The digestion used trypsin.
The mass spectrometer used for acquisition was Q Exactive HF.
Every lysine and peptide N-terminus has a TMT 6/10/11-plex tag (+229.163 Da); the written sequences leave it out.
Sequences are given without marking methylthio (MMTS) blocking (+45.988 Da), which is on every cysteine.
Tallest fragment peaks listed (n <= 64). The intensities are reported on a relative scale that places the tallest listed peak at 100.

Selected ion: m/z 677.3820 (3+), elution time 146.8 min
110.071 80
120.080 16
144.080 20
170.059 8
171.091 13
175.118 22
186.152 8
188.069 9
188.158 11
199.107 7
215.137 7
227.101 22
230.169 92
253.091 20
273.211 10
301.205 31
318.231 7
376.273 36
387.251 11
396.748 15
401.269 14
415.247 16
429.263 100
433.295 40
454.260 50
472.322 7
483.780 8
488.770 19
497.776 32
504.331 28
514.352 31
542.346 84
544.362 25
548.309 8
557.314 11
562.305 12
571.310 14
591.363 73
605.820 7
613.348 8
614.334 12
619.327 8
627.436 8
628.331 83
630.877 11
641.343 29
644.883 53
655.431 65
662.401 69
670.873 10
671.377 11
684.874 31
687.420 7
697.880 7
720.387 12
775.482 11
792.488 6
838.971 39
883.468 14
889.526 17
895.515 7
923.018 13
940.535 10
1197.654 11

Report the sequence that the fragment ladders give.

The uncharged mass of the precursor at m/z 677.3820 (3+) is 2029.124 Da.

Take water plus a proton (19.018) as the start and read the y series from the C-terminus:
y1 376.273: +357.255 = K(+229.16)
y2 433.295: +57.022 = G
y3 504.331: +71.036 = A
y4 591.363: +87.032 = S
y5 662.401: +71.038 = A
y6 775.482: +113.081 = L/I
y7 889.526: +114.044 = N
Last y ion to whole peptide (MH+): 1140.61 = a stretch of undetermined residues

Take a proton (1.007) as the start and read the b series from the N-terminus:
b1 301.205: +300.198 = A with the terminal +229.16
b2 429.263: +128.058 = Q
b3 542.346: +113.083 = L/I
b4 655.431: +113.085 = L/I
b5 792.488: +137.057 = H

Joining the ladders at b 792.488 and y 889.526: 349.12 = a gap, perhaps W + Y

Partial sequence: AQLLH<349.12>NLASAGK. Read L as L or I.

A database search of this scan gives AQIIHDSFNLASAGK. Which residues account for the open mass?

DSF weighs 349.127, for the gap of 349.12.
The whole peptide comes to 2029.136 Da, against 2029.124 measured.

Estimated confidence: 99%
Peak assignments: {"110.07": "H immonium", "120.08": "F immonium", "230.17": "tag ion", "253.09": "int. HD", "273.21": "a1", "301.21": "b1", "376.27": "y1", "396.75": "b5²⁺", "401.27": "a2", "429.26": "b2", "433.30": "y2", "454.26": "b6²⁺", "488.77": "b7-H2O²⁺", "497.78": "b7²⁺", "504.33": "y3", "514.35": "a3", "542.35": "b3", "562.31": "b8-H2O²⁺", "571.31": "b8²⁺", "591.36": "y4", "619.33": "b9-H2O²⁺", "627.44": "a4", "628.33": "b9²⁺", "655.43": "b4", "662.40": "y5", "671.38": "precursor-H2O³⁺", "684.87": "b10²⁺", "720.39": "b11²⁺", "775.48": "y6", "792.49": "b5", "889.53": "y7"}